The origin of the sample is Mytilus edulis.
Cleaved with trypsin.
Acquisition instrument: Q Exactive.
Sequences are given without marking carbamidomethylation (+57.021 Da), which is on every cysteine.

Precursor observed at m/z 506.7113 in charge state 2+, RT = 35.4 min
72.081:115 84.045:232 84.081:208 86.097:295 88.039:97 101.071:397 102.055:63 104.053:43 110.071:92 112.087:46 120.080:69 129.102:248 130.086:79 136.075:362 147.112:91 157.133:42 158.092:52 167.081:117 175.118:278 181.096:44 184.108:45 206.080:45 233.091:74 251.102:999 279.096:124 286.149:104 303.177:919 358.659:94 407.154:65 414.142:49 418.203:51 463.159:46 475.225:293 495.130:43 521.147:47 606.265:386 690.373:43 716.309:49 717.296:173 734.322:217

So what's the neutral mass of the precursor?
In daltons, 1011.408, from (m/z − 1.00728) × 2.

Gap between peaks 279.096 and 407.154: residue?
Difference 128.058, in line with glutamine (Q) (residue mass 128.059).

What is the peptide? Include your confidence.
1) DYQMGDQR	99%

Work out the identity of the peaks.
84.045 imm. Q-17
88.039 a1
101.071 imm. Q
104.053 imm. M
112.087 imm. R-17
136.075 imm. Y
158.092 y1-17
175.118 y1
251.102 a2
279.096 b2
286.149 y2-17
303.177 y2
358.659 y6-18^2
407.154 b3
418.203 y3
475.225 y4
606.265 y5
716.309 y6-18
717.296 y6-17
734.322 y6

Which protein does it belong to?
STOM (MEDL_33491, A0A8S3STR9), residues 5 to 12 (other genes whose proteins hold it: 1).

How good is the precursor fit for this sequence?
Theoretical m/z 506.7113; mass error +0.1 ppm.